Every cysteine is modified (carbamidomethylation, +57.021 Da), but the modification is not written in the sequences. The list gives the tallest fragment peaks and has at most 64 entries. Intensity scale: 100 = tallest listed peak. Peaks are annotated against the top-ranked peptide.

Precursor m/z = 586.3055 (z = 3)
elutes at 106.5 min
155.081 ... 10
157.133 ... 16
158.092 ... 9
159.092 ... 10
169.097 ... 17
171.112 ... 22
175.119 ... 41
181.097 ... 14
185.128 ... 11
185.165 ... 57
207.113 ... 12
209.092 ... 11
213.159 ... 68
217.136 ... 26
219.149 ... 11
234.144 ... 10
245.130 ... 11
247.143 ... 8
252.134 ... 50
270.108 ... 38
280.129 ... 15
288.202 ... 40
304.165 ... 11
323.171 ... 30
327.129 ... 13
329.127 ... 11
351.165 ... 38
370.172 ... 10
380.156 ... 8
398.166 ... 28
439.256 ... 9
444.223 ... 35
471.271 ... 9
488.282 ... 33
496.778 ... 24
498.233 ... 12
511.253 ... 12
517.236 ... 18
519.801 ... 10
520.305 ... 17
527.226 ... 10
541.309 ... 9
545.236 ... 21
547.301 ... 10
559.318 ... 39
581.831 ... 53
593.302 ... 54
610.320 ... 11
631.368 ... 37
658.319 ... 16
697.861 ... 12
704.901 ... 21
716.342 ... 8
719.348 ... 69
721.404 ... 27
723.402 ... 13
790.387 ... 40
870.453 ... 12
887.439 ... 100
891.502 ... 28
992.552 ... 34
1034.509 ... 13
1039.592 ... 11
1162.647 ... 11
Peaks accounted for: {"y1 +R": 175.119, "y2 +L": 288.202, "y4 +AE": 488.282, "y5 +A": 559.318, "y6 +C": 719.348, "y7 +A": 790.387, "y8 +P": 887.439, "y8++": 444.223, "y9 +F": 1034.509, "y14++": 716.342, "b2 +LV": 213.159, "b8": 723.402, "y1-NH3": 158.092, "y5-H2O": 541.309, "a2": 185.165, "int(PGD)": 270.108, "int(PGDG)": 327.129, "int(PAC)": 329.127, "int(PGDGA)": 398.166, "int(PGDGAF)": 545.236}
Likeliest peptide: LVLPGDGAFPACAAELR
Chance of being right: 0.99
Could also be: none
Modifications: only the fixed ones
Molecular formula: C78H125N21O23S
Mass error: -1.8 ppm
Explained intensity: 46%
Protein: Imidazole glycerol phosphate synthase subunit HisH (hisH, Q5LU93)
Residues: 47-63
Species: Ruegeria pomeroyi
Measured neutral mass: 1755.895 Da
Residues the ladder does not order: L1-V2, P4-A8, A14-E15

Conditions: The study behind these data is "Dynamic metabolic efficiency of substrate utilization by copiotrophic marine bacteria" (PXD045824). The study's record names Alteromonas macleodii and Ruegeria pomeroyi DSS-3. Conditions of this sample: strain: DSS-3; material: cells; medium: acetate. For digestion, trypsin was used. Tandem mass spectra were obtained on Orbitrap Fusion.